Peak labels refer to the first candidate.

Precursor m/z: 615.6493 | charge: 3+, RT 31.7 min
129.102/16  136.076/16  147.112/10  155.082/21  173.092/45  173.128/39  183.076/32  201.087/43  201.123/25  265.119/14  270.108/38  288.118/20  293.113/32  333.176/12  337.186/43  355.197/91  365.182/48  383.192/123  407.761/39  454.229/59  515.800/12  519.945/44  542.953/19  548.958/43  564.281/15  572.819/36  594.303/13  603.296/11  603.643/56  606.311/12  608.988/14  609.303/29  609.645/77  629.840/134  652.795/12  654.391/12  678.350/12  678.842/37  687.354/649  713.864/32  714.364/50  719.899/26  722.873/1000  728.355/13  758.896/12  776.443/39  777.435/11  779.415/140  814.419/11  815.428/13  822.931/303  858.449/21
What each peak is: y(1) +K = 147.112, y(3) +GE = 333.176, y(7) 2+ = 407.761, y(9) 2+ +TD = 515.800, y(10) 2+ +N = 572.819, y(11) 2+ +N = 629.840, y(12) 2+ +D = 687.354, y(13) 2+ +A = 722.873, y(14) 2+ +L = 779.415, y(14) 3+ = 519.945, y(15) 2+ +S = 822.931, y(15) 3+ = 548.958, y(16) 2+ +A = 858.449, b(2) +EA = 201.087, b(3) +S = 288.118, y(1)-H2O = 129.102, y(12)-H2O 2+ = 678.350, y(12)-NH3 2+ = 678.842, y(13)-H2O 2+ = 713.864, y(13)-NH3 2+ = 714.364, y(15)-NH3 2+ = 814.419, b(2)-H2O = 183.076, b(3)-H2O = 270.108, b(4)-H2O = 383.192, b(5)-H2O = 454.229, a(2) = 173.092, p-H2O 3+ = 609.645, int. SL-CO = 173.128, int. SL = 201.123
Suggested sequence: EASLADNNTDVRLIGEK (confidence 99%)
Formula: C76H129N23O30
Explained intensity: 84%
Cleavages seen: 11 of 16

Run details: Sample details: run type: standard. Note that fragmentation was by HCD. No biological sample was used; the peptides were synthesised.